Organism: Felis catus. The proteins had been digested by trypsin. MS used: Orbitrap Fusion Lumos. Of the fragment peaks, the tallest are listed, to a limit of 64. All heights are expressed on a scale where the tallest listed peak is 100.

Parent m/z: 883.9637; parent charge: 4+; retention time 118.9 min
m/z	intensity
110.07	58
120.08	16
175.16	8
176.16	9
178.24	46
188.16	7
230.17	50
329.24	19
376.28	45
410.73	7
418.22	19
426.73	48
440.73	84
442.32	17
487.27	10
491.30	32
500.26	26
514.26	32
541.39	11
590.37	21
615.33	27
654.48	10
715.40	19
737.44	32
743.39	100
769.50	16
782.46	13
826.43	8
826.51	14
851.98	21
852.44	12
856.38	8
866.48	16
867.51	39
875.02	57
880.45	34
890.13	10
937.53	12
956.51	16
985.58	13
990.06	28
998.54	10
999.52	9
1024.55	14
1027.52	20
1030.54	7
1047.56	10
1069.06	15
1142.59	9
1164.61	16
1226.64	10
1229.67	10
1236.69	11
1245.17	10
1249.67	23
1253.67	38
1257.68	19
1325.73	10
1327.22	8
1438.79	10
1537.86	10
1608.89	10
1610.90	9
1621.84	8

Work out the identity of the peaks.
743.39,b4+
440.73,b5++
110.07,imm(H)
230.17,tag ion
376.28,y1+
1253.67,y19++
880.45,b5+
514.26,b6++
491.30,y2+
737.44,y4+
990.06,y14++
615.33,b3+
1249.67,y10+
590.37,y3+
1027.52,b6+
715.40,a4+
866.48,y5+
120.08,imm(F)
956.51,b12++
1069.06,b14++
1024.55,y7+
937.53,y6+
487.27,b2+
1245.17,y19-NH3++
1047.56,y15++
999.52,a6+
1142.59,b15++
1621.84,y13+

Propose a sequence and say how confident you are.
[TMT6plex]-QEQQHFPSLDDK[TMT6plex]PQFPGASAEFVDK[TMT6plex]
Posterior probability: 99%

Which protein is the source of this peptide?
2-oxoisovalerate dehydrogenase subunit alpha (TMEM91, A0ABI7XAC1), residues 139 to 163.

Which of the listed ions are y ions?
y1, y2, y3, y4, y5, y6, y7, y10, y13, y14, y15 and y19.

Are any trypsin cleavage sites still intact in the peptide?
No site was missed.